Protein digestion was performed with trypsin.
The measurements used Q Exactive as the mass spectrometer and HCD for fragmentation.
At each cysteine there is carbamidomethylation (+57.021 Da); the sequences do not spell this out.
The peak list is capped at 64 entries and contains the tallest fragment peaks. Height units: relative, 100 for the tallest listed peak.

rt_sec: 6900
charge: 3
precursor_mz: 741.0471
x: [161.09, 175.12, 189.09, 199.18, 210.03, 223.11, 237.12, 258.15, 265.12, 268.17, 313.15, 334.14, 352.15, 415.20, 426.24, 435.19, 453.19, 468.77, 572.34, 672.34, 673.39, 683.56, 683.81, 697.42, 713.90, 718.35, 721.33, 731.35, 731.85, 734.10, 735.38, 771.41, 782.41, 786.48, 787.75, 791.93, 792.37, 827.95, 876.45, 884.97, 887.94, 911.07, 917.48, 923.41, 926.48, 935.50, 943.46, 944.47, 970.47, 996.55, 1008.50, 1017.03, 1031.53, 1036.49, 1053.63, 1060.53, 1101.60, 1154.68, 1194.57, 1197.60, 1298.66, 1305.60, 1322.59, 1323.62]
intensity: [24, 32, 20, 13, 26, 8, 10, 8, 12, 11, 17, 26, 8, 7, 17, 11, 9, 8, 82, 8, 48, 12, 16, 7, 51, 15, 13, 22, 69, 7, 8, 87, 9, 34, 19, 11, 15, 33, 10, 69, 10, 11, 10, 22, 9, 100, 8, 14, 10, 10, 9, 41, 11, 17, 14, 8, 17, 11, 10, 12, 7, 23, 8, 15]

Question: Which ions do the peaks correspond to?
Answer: 572.34 [y5] | 673.39 [y6 +T] | 786.48 [y7 +L] | 1053.63 [y10 +PGL] | 713.90 [y13^2 +GRC] | 771.41 [y14^2 +D] | 827.95 [y15^2 +L] | 884.97 [y16^2 +N] | 935.50 [y17^2 +T] | 1017.03 [y18^2 +Y] | 189.09 [b2 +TS] | 352.15 [b3 +Y] | 453.19 [b4 +T] | 1322.59 [b12] | 876.45 [y16-17^2] | 926.48 [y17-18^2] | 334.14 [b3-18] | 435.19 [b4-18] | 161.09 [a2] | 735.38 [prec-17^3] | 237.12 [internal-YT-28] | 265.12 [internal-YT] | 268.17 [internal-PGL] | 313.15 [internal-PSQ] | 426.24 [internal-PSQI]

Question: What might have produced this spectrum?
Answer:
  TSYTNLDGRCPGLLTPSQIK | firm

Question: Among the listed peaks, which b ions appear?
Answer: b2, b3, b4 and b12.

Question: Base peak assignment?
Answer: The ion observed at m/z 935.50 is y17^2. It represents the last 17 residues (TNLDGRCPGLLTPSQIK), charge 2+.

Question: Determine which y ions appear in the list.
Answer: y5, y6, y7, y10, y13, y14, y15, y16, y17 and y18.